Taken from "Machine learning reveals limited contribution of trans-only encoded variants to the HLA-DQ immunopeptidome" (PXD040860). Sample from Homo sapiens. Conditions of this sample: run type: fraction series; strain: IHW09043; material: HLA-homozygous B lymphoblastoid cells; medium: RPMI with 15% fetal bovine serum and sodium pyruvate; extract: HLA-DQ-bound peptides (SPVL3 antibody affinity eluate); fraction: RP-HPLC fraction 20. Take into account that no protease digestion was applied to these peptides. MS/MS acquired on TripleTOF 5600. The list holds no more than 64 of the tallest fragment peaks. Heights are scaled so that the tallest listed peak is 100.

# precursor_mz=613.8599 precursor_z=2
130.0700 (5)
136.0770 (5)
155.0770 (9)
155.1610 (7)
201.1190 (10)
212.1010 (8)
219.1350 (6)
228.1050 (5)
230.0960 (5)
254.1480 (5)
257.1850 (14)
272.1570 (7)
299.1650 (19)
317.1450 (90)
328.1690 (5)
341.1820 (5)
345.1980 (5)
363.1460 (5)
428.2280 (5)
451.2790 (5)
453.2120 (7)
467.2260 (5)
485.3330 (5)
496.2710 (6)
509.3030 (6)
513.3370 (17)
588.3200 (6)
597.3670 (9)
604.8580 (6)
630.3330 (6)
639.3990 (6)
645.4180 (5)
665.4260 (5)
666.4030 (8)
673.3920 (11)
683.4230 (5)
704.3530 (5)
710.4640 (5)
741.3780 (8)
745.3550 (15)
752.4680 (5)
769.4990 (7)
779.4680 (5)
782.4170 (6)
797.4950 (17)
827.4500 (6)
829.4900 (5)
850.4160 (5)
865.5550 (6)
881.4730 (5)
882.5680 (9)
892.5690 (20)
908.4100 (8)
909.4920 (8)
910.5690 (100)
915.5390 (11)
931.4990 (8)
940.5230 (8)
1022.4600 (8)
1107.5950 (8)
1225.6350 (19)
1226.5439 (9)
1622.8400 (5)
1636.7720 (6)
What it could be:
#1 LGQVKASLLPGGS 0.90
Modifications: none | Precursor error: +1.8 ppm | Intensity explained: 41% | Taxon: Homo sapiens
Peak labels:
* 317.1450 = y4
* 829.4900 = y9
* 597.3670 = b6
* 797.4950 = b8
* 910.5690 = b9
* 509.3030 = b5-NH3
* 666.4030 = b7-H2O
* 779.4680 = b8-H2O
* 892.5690 = b9-H2O
* 604.8580 = precursor-H2O++
* 212.1010 = int. PGG